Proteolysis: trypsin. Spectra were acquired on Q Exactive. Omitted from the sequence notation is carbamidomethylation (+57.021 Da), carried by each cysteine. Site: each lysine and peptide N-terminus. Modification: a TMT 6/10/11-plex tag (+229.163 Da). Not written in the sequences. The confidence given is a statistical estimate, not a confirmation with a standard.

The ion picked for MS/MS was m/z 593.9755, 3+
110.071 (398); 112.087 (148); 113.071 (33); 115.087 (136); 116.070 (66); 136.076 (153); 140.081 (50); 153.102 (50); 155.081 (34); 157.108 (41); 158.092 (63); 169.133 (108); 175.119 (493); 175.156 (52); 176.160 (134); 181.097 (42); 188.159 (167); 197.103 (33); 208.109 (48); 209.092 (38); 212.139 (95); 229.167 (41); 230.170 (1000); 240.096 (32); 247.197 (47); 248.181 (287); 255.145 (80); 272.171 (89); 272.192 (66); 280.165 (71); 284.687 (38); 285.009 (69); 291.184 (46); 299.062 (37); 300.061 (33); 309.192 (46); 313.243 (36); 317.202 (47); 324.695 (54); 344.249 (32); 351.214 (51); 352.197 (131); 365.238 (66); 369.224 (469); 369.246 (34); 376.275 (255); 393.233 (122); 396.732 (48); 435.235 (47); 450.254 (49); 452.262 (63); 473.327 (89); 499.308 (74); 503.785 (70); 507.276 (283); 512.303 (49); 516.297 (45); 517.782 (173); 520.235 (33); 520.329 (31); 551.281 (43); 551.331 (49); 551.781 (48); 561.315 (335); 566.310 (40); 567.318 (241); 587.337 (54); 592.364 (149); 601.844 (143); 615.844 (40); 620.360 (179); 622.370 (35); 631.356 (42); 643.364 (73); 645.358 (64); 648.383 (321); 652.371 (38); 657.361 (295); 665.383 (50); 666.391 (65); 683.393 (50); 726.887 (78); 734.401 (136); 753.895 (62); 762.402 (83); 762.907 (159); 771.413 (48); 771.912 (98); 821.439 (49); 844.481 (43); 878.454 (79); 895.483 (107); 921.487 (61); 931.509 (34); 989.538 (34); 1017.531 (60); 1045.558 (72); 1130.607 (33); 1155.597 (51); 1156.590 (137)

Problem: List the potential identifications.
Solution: YGGLNSGRPVT[Phospho]PPR, probability 0.99

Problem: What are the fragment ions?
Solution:
m/z 230.170: whole tag
m/z 175.119: y1
m/z 369.224: y3
m/z 561.315: precursor-H3PO4^3
m/z 648.383: y6-H3PO4
m/z 657.361: b11-H3PO4^2
m/z 507.276: b3
m/z 620.360: b4
m/z 517.782: b8^2
m/z 136.076: imm(Y)
m/z 592.364: a4
m/z 112.087: imm(R-NH3)
m/z 734.401: b5
m/z 352.197: y3-NH3
m/z 393.233: b1
m/z 272.171: y2
m/z 255.145: y2-NH3
m/z 878.454: b7
m/z 365.238: a1
m/z 645.358: y13-H3PO4^2
m/z 158.092: y1-NH3
m/z 452.262: y4-H3PO4
m/z 1017.531: b8-NH3
m/z 324.695: y6-H3PO4^2
m/z 351.214: y3-H2O
m/z 821.439: b6
m/z 551.331: y5-H3PO4
m/z 450.254: b2
m/z 157.108: y1-H2O
m/z 566.310: b9^2
m/z 615.844: b10^2